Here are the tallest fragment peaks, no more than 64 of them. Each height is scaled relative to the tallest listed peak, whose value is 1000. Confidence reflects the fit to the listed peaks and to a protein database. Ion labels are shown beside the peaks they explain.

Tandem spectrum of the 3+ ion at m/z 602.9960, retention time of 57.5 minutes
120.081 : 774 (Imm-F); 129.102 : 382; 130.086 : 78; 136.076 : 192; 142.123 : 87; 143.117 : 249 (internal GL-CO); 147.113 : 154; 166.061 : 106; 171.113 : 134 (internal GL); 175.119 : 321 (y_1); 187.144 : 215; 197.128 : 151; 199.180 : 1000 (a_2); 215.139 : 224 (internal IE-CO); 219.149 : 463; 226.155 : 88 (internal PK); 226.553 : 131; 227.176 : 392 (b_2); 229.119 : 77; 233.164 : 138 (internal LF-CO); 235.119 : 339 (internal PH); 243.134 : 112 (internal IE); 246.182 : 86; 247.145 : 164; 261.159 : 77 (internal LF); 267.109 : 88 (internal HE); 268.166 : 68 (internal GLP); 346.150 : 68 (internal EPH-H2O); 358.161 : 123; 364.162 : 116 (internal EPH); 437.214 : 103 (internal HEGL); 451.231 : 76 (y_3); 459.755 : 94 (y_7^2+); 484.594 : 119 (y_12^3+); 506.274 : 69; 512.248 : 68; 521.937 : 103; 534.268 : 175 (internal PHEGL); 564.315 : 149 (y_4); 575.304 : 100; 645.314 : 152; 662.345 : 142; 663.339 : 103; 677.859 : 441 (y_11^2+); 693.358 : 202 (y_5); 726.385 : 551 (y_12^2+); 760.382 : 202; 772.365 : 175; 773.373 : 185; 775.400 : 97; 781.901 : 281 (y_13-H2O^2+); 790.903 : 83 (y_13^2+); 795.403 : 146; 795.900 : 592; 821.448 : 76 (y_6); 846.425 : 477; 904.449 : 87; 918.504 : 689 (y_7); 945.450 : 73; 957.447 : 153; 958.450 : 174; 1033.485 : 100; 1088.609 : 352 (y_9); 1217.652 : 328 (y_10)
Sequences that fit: {"IIEPHEGLPKELFER": "high, 99%"}
Theoretical neutral mass: 1805.9676 Da
Intensity explained: 59%
Bond coverage: 11 of 14
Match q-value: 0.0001

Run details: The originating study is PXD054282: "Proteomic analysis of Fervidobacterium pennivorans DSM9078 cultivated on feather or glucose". Sample organism: Fervidobacterium pennivorans DSM 9078. Sample details: strain: DSM 9078; genome: CP003260. Enzyme used for proteolysis: trypsin. What were the spectra measured on? Orbitrap Exploris 480.